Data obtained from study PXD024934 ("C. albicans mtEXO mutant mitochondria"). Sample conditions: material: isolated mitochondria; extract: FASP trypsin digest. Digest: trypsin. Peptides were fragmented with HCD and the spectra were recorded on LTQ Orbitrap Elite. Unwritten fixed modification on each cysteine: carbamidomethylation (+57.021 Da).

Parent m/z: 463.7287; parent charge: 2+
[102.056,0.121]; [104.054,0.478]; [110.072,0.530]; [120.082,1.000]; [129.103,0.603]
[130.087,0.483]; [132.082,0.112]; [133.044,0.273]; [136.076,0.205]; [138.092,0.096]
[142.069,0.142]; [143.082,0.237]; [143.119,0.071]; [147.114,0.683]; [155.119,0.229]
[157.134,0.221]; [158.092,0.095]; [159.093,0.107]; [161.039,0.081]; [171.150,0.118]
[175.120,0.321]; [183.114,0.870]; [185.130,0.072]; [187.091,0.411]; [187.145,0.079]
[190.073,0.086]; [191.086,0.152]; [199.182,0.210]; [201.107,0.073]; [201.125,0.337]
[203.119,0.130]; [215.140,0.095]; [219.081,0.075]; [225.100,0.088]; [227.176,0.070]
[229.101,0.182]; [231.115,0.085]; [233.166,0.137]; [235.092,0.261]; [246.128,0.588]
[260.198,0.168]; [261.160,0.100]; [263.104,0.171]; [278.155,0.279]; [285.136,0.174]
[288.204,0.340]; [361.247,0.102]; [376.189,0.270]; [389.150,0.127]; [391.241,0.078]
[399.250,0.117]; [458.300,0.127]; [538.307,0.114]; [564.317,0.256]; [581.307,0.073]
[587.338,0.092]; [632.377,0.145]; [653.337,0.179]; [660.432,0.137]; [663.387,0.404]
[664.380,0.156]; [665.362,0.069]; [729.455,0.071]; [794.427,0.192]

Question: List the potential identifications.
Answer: CLDFLMK
Match confidence: 99%

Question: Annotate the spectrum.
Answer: {"147.11": "y1 +K", "278.16": "y2 +M", "391.24": "y3 +L", "538.31": "y4 +F", "653.34": "y5 +D", "389.15": "b3 +CLD", "129.10": "y1-H2O", "130.09": "y1-NH3", "133.04": "a1", "246.13": "a2", "376.19": "internal LDF", "104.05": "imm M", "120.08": "imm F"}

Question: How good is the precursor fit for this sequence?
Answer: Compared with the calculated m/z (463.7273), the error amounts to +2.9 ppm.

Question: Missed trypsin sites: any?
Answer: Missed cleavages: none.

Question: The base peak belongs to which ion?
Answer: The peak at m/z 120.082 is imm F: the immonium ion of phenylalanine.

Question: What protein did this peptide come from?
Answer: Bem3p (BEM3, A0A1D8PLJ2), residues 968 to 974.